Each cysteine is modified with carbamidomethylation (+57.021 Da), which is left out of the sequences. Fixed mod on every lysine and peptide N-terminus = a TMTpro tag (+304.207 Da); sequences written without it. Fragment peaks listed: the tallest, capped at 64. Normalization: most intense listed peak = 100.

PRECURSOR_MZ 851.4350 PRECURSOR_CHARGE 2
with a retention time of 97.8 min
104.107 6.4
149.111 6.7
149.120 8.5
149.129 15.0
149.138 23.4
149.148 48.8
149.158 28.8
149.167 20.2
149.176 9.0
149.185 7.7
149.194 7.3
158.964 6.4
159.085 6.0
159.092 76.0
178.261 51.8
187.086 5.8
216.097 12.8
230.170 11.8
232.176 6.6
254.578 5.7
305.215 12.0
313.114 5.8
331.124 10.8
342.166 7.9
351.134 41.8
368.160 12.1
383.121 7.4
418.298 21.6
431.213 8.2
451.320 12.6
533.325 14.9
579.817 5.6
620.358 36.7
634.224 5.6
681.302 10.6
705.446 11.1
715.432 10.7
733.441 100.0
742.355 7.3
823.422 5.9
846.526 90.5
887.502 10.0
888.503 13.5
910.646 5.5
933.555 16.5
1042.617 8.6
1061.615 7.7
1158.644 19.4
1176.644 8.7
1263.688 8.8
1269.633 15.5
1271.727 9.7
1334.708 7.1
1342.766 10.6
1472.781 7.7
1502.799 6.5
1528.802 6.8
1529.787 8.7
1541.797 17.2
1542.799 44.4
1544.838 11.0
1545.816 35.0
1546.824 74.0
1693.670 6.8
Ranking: {"IDSIISQDSAWY": "99%"}
Molecular formula: C71[13C]7H117N15[15N]2O25
Theoretical neutral mass: 1700.8582 Da
Precursor error: -1.6 ppm
Cleavages seen: 9 of 11
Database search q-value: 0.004
Organism: Mus musculus
Neutral mass: 1700.855 Da
Termini: one end was not made by the enzyme
Interpreted peaks:
* 733.44 = b4
* 846.53 = b5
* 159.09 = immonium W
* 620.36 = b3
* 418.30 = b1
* 933.56 = b6
* 533.33 = b2
* 368.16 = y2
* 305.22 = intact tag
* 705.45 = a4
* 331.12 = int SQD
* 715.43 = b4-H2O
* 1176.64 = b8
* 1061.62 = b7
* 1334.71 = b10
* 313.11 = int SQD-H2O

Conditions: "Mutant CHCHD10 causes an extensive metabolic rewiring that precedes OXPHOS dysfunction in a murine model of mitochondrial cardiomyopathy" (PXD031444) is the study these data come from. The sample was obtained from Mus musculus. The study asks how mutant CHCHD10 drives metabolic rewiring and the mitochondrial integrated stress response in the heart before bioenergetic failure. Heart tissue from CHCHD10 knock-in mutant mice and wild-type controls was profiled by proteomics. The sample: material: heart. The protease here was trypsin. Instrument: Orbitrap Fusion Lumos (fragmentation by HCD).